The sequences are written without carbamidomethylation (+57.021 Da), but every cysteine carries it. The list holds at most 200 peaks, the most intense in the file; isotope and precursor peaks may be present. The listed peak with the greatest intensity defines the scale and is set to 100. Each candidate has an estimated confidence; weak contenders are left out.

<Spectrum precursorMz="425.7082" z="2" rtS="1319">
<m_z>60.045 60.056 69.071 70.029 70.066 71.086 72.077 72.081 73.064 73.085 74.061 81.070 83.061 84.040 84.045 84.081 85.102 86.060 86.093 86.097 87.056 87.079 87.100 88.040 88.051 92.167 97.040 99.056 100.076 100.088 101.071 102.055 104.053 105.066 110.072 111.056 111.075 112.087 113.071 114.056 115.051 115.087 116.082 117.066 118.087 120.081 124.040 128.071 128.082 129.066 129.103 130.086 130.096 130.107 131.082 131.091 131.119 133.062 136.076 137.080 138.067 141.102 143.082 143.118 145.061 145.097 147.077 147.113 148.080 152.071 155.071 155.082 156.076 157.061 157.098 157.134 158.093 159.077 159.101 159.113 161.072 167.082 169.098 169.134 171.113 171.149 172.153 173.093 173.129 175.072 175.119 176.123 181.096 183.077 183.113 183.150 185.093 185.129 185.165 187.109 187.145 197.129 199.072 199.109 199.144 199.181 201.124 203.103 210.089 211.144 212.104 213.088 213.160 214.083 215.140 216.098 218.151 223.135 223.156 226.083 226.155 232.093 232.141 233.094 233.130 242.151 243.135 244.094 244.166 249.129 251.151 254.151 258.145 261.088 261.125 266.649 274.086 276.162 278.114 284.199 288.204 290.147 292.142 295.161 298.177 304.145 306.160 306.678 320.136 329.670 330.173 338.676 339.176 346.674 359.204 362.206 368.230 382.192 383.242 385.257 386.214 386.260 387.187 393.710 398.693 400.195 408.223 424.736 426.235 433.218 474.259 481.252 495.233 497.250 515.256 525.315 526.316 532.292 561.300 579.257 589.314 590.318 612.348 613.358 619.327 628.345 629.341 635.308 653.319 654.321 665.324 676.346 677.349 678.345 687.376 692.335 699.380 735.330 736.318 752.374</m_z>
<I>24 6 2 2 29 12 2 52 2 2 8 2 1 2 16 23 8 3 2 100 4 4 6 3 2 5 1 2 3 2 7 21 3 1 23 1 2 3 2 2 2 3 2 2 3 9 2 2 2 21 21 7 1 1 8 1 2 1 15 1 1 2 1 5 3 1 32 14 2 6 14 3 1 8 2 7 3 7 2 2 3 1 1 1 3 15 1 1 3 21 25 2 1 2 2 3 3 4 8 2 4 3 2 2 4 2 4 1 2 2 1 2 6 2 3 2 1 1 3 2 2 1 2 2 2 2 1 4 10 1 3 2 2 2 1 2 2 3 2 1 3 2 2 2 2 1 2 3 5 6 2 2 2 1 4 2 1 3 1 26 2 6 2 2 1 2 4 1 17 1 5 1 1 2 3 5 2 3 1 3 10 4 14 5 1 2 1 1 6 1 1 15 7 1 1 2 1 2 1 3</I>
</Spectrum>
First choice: SSSGM[Oxidation]PIR, high
Molecular formula: C33H59N11O13S | Precursor error: +0.5 ppm | Intensity explained: 37% | Cleavages seen: 7 of 7 | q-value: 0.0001 | Protein's organism: Mus musculus | Order taken from the database: none
Peak labels: 60.045 -> a1 | 70.066 -> immonium P | 86.097 -> immonium L/I | 87.100 -> immonium L/I isotope | 104.053 -> immonium M | 112.087 -> immonium R-NH3 | 147.077 -> a2 | 148.080 -> a2 isotope | 157.061 -> b2-H2O | 158.093 -> y1-NH3 | 175.072 -> b2 | 175.119 -> y1 | 176.123 -> y1 isotope | 214.083 -> SSG-H2O internal | 232.093 -> SSG internal | 244.094 -> b3-H2O | 266.649 -> y4++ | 288.204 -> y2 | 295.161 -> y5++ | 306.678 -> y6-CH4SO++ | 329.670 -> y6-H2O++ | 330.173 -> y6-H2O++ isotope | 338.676 -> y6++ | 368.230 -> y3-NH3 | 382.192 -> y7++ | 385.257 -> y3 | 386.260 -> y3 isotope | 393.710 -> p-CH4SO++ | 525.315 -> y5-CH4SO | 526.316 -> y5-CH4SO isotope | 532.292 -> y4 | 589.314 -> y5 | 590.318 -> y5 isotope | 612.348 -> y6-CH4SO | 676.346 -> y6 | 677.349 -> y6 isotope | 699.380 -> y7-CH4SO

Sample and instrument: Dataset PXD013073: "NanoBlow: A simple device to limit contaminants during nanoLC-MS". The biological material was derived from Mus musculus. Experimental condition: material: brain tryptic digest; dose: 100 ng peptide injected. Enzyme used for proteolysis: trypsin. The fragmentation method was HCD, and the measurements were made on Q Exactive.